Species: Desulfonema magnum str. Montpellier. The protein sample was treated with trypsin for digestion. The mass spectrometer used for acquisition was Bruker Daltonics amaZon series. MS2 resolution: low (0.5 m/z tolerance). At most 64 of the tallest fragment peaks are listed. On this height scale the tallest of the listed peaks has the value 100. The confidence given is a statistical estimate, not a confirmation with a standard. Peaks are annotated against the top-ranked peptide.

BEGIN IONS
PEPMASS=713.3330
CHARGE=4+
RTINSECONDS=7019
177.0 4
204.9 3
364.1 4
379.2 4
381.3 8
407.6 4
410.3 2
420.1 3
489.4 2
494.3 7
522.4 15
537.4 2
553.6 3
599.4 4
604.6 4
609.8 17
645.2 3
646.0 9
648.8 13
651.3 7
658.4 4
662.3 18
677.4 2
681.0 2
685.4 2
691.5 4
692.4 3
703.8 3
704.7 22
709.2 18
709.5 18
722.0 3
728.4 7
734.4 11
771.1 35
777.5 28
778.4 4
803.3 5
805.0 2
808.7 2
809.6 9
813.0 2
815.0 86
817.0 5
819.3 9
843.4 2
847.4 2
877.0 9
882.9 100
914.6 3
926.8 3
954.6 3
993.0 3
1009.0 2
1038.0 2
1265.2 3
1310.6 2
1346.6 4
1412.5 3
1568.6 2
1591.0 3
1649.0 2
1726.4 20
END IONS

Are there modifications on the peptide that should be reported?
No modifications to list.

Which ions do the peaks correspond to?
y3 (379.2), y5 (537.4), y13^2 (722.0), y17^2 (914.6), y19^3 (691.5), y21^3 (777.5), y22^3 (815.0), y24^3 (882.9), b5 (522.4), b13^2 (704.7), b24^2 (1265.2), a2 (177.0), a5 (494.3), y12^2 or y18^3 (648.8), y20^3 or b20^3 (734.4), y14^2 or y21-H2O^3 (771.1), y16-H2O^2 or y24-H2O^3 (877.0), prec-H2O^4 (709.2)

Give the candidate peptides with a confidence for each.
GFGFIEQEDGNDVFVHHSAINASGFR
Probability: 99%

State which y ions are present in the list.
y3, y5, y13, y17, y19, y21, y22 and y24.

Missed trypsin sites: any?
None present.